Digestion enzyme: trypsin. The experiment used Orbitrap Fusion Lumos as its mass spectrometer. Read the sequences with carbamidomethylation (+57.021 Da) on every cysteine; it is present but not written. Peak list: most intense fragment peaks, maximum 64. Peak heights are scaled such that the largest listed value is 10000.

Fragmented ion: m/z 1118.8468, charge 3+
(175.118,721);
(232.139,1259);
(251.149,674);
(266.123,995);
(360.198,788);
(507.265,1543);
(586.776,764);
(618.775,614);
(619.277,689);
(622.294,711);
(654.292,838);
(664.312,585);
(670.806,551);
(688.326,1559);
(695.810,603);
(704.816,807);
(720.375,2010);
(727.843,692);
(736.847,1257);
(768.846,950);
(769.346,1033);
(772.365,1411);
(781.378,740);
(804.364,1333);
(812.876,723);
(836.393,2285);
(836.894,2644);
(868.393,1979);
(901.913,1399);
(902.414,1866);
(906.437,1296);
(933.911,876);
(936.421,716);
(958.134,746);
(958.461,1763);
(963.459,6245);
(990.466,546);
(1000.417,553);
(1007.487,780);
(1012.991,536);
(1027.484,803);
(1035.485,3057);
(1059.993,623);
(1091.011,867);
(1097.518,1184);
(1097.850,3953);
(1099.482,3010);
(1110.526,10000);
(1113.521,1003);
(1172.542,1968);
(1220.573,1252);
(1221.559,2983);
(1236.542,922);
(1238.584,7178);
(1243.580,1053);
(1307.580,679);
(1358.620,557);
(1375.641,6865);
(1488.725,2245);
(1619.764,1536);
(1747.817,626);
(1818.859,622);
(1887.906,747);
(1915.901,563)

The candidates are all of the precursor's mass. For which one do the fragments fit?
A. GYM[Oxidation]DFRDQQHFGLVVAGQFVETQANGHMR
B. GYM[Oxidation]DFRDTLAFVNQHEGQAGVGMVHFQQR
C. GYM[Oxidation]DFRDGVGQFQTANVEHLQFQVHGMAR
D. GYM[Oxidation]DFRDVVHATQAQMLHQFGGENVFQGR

Answer: D
b and y ions with a match: 1 for A, 2 for B, 1 for C and 26 for D.

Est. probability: 0.99
Matched peaks:
175.12: y1
232.14: y2
251.15: internal LH
266.12: internal HQ
360.20: y3
507.27: y4
618.78: b10^2+
619.28: b10^2+ M+1
654.29: b11^2+
688.33: y12^2+
695.81: b12-18^2+
704.82: b12^2+
720.38: y6
768.85: b13^2+
769.35: b13^2+ M+1
804.36: b14^2+
868.39: b15^2+
906.44: y8
933.91: b16^2+
936.42: b8-64
963.46: y9
1000.42: b8
1035.49: b9-64
1097.52: precursor-64^3+
1097.85: precursor-64^3+ M+1
1099.48: b9
1110.53: y10
1172.54: b10-64
1220.57: y11-18
1221.56: y11-17
1236.54: b10
1238.58: y11
1243.58: b11-64
1307.58: b11
1358.62: y12-17
1375.64: y12
1488.73: y13
1619.76: y14
1747.82: y15
1818.86: y16
1915.90: b17-64